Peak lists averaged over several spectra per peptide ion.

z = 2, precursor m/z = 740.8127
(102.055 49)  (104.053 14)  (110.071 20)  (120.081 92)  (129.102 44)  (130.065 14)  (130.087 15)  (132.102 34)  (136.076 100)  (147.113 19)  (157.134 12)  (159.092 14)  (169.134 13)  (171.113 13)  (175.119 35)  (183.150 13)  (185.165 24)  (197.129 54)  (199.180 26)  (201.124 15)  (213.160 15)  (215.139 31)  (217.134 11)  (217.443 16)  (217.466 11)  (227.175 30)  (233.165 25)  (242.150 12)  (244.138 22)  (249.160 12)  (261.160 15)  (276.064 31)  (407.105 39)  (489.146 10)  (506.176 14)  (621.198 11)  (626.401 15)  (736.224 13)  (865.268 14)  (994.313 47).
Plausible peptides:
1. C[+57.0215]DMVDDEELLEL: 99%
Theoretical neutral mass: 1479.6109 Da | Matched intensity: 27% | Bond coverage: 8 of 11
Interpreted peaks:
immonium E 102.06
immonium M 104.05
y1 132.10
b2 276.06
b3 407.11
int(DDEE) 489.15
b4 506.18
b5 621.20
b6 736.22
b7 865.27
b8 994.31

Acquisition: The sample is from Escherichia coli. Fragmentation was carried out by HCD.